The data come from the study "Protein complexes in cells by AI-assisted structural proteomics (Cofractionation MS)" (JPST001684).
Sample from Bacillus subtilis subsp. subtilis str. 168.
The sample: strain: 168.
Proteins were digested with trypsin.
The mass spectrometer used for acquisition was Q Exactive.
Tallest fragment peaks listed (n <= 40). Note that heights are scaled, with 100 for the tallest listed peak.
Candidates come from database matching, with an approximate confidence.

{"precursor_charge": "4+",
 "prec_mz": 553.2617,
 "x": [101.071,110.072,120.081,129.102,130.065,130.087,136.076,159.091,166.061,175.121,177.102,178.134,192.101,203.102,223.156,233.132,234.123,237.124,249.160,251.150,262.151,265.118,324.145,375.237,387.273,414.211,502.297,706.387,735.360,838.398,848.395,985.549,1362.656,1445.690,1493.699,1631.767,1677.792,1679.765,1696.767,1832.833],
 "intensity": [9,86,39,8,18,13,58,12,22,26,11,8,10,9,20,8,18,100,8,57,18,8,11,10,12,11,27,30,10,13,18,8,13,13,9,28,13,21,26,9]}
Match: TYLHWM[+15.9949]ENIRDWC[+71.0371]ISR (probable)
Protein: Valine--tRNA ligase (valS, Q05873)
Location: 395-410
Taxon: Bacillus subtilis
Precursor neutral mass: 2209.018 Da
Marked peaks: 110.072 (imm H), 136.076 (imm Y), 159.091 (imm W), 175.121 (y1+), 223.156 (int. LH-CO), 237.124 (a2+), 251.150 (int. LH), 262.151 (y2+), 265.118 (b2+), 324.145 (int. HW), 375.237 (y3+), 414.211 (int. YLH), 735.360 (y5+), 848.395 (y12++), 1362.656 (y10+), 1445.690 (y11-CH4SO+), 1631.767 (y12-CH4SO+), 1832.833 (y13+)